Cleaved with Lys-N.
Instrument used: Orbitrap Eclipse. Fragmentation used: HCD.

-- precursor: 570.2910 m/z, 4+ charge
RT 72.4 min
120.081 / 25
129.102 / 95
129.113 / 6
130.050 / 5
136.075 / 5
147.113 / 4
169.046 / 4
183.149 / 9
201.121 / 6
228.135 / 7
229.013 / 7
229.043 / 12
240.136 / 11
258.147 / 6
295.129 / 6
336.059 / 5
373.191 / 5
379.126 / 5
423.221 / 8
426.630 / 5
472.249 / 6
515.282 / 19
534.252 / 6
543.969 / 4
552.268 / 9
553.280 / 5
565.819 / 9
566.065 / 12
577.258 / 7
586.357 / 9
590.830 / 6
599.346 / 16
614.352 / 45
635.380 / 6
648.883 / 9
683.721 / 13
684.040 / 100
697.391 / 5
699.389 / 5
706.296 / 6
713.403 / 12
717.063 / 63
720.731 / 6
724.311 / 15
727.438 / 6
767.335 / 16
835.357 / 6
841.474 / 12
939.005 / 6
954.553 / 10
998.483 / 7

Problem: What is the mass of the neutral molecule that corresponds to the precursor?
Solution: Multiplying (m/z − 1.00728) by 4 gives a neutral mass of 2277.135 Da.

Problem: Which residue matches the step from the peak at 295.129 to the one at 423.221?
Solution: Measured gap 128.092 versus residue mass 128.095: a match to lysine (K).

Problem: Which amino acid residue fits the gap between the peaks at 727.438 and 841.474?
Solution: gap=114.036; residue=asparagine (N); residue mass=114.043

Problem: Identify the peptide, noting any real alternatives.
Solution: KGSLEVLNLKDVEEGDEKFE
Reliability: 0.99
Close rivals: n/a

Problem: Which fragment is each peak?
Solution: imm F = 120.081, y(1)-H2O = 130.050, b(5)²⁺ = 258.147, y(2) = 295.129, y(3) = 423.221, b(5) = 515.282, y(4)-H2O = 534.252, y(4) = 552.268, a(6) = 586.357, b(11)-NH3²⁺ = 590.830, b(11)²⁺ = 599.346, b(6) = 614.352, b(12)²⁺ = 648.883, y(6)-H2O = 706.296, b(13)²⁺ = 713.403, y(6) = 724.311, b(7) = 727.438, y(7)-H2O = 835.357, b(8) = 841.474, b(9) = 954.553

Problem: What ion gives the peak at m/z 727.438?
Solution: You are looking at b(7) at m/z 727.438, which corresponds to the first 7 residues (KGSLEVL), charge 1+.

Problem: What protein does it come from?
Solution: Ribosome maturation protein SBDS (SBDS, Q9Y3A5), residues 231 to 250.

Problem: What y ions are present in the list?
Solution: y2, y3, y4 and y6.